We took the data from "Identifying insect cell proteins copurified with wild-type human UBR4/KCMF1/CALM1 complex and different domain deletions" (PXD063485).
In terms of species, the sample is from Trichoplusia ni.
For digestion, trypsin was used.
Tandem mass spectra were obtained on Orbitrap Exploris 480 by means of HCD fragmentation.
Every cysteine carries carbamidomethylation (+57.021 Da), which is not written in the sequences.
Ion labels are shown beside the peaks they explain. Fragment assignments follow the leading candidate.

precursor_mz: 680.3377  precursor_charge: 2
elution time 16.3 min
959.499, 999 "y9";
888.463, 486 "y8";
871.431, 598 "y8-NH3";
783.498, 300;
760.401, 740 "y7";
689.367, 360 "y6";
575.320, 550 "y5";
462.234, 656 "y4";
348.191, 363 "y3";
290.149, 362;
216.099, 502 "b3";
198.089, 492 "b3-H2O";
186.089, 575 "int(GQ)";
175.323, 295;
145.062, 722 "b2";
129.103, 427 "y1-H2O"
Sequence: SGAGQAQANLNSNK, 0.90
Mods: none | Formula: C53H90N20O22 | Mass error: +5.1 ppm | Share of listed intensity explained: 89% | Bond coverage: 9 of 13 | Observed mass: 1358.661 Da | Order not shown by the fragments: S1-G2, G4-Q5, S12-K14